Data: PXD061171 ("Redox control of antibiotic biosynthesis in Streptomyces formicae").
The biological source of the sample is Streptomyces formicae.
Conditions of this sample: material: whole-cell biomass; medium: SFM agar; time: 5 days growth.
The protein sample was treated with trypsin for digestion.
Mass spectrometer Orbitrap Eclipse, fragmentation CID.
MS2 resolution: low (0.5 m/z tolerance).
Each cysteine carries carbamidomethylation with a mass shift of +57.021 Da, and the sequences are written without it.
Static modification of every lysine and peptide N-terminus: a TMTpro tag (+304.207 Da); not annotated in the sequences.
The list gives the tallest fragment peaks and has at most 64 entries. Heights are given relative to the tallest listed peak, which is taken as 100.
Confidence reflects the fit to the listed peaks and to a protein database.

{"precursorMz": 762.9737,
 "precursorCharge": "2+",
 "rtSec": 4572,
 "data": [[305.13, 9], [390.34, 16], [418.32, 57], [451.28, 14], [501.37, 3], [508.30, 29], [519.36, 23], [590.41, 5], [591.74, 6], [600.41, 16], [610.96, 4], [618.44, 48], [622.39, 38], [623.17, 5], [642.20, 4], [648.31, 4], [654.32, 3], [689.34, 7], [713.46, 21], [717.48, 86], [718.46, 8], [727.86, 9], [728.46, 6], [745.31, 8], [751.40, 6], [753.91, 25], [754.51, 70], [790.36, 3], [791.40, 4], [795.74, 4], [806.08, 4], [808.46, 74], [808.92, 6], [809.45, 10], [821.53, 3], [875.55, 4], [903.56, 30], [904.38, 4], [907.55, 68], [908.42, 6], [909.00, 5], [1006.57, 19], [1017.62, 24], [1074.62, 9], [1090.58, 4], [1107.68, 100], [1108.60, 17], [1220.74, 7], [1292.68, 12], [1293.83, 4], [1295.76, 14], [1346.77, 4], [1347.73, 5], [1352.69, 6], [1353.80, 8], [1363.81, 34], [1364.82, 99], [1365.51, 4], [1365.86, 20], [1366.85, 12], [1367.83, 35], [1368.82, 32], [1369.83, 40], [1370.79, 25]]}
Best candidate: ITVVWNGK (0.99)
Modified residues: only the fixed ones; Elemental formula: C59[13C]14H119N13[15N]4O17; Monoisotopic mass: 1523.9321 Da; Mass error: +0.5 ppm; Explained intensity: 57%; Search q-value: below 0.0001; Protein: Putative large multi-functional protein (KY5_0679, A0A291Q2I4); Order not shown by the fragments: none
Ions assigned: a1 (390.34), b1 (418.32), y1 (451.28), b2-H2O (501.37), y2 (508.30), b2 (519.36), a3 (590.41), b3-H2O (600.41), b3 (618.44), y3 (622.39), b4 (717.48), b4 isotope (718.46), precursor-H2O^2+ (753.91), y4-H2O (790.36), y4-NH3 (791.40), y4 (808.46), a5 (875.55), b5 (903.56), b5 isotope (904.38), y5 (907.55), y5 isotope (908.42), y6 (1006.57), b6 (1017.62), b7 (1074.62), y7-NH3 (1090.58), y7 (1107.68), y7 isotope (1108.60)